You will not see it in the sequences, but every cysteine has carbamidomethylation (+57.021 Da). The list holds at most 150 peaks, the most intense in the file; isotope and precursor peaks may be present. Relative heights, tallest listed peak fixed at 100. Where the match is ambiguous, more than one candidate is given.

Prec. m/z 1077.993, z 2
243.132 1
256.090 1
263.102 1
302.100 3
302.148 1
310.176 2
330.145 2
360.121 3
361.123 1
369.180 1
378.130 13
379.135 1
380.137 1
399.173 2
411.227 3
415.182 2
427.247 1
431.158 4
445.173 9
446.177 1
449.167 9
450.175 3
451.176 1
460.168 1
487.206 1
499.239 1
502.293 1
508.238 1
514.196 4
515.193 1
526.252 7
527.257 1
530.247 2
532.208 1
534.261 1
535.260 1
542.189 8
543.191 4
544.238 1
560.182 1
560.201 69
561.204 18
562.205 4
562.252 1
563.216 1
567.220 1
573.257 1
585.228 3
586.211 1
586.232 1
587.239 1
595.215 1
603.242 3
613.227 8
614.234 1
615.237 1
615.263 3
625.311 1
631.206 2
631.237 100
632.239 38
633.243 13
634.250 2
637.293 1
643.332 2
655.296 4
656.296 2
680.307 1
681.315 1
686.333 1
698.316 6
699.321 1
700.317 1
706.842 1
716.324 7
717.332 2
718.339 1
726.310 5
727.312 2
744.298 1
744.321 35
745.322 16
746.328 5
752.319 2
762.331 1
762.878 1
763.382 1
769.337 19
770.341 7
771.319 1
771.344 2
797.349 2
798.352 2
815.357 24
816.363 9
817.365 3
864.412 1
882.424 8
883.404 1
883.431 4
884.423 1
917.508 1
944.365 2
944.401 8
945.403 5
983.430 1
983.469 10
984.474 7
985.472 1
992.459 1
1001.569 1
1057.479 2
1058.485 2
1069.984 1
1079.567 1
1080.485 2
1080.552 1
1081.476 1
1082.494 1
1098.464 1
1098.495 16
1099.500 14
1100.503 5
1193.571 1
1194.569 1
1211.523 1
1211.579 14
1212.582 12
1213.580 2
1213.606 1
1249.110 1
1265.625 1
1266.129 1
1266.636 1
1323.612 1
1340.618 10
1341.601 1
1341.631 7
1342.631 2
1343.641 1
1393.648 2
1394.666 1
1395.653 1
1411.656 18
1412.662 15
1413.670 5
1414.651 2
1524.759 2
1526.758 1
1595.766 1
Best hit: (pyro)-QAFDDAIAELDTLNEDTYK (99%)
Chemical formula: C94H139N21O37
Monoisotopic mass: 2153.9641 Da
Intensity explained: 88%
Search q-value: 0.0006
Stretches of unproven order: Q1-F3, Y18-K19
Labelled peaks: y2 310.176, y3 411.227, y4 526.252, y5 655.296, y6 769.337, y7 882.424, y8 983.469, y9 1098.495, y10 1211.579, y11 1340.618, y12 1411.656, y13 1524.759, y13^2 762.878, y14 1595.766, b3 330.145, b4 445.173, b5 560.201, b6 631.237, b7 744.321, b8 815.357, b9 944.401, b10 1057.479, y4-H2O 508.238, y6-NH3 752.319, y7-H2O 864.412, y9-H2O 1080.485, y10-H2O 1193.571, y11-NH3 1323.612, y12-H2O 1393.648, b5-H2O 542.189, b6-H2O 613.227, b7-H2O 726.310, b8-H2O 797.349, a3 302.148, a5 532.208, a6 603.242, a7 716.324, int. FD 263.102, int. DDA 302.100, int. FDD 378.130, int. DDAI 415.182, int. AFDD 449.167, int. NEDT 460.168, int. FDD M+1 379.135, b4 M+1 446.177, int. AFDD M+1 450.175, int. AFDD M+2 451.176, y4 M+1 527.257, b5-H2O M+1 543.191, b5 M+1 561.204, b5 M+2 562.205, b6-H2O M+1 614.234, b6-H2O M+2 615.237, b6 M+1 632.239, b6 M+2 633.243, b6 M+3 634.250, y5 M+1 656.296, a7 M+1 717.332, a7 M+2 718.339, b7-H2O M+1 727.312, b7 M+1 745.322, b7 M+2 746.328, y13^2 M+1 763.382, y6 M+1 770.341, y6 M+2 771.344, b8 M+1 816.363, b8 M+2 817.365, y7 M+1 883.431, b9 M+1 945.403, y8 M+1 984.474, y8 M+2 985.472, b10 M+1 1058.485, y9 M+1 1099.500, y9 M+2 1100.503, y10-H2O M+1 1194.569, y10 M+1 1212.582, y10 M+2 1213.580, y11 M+1 1341.631, y11 M+2 1342.631, y11 M+3 1343.641, y12 M+1 1412.662, y12 M+2 1413.670

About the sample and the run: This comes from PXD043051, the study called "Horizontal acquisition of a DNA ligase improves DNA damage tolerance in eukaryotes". Sample organism: Adineta vaga. Recorded for this sample: material: whole animal soluble protein extract. The enzyme used for digestion was trypsin. Spectra from timsTOF Pro.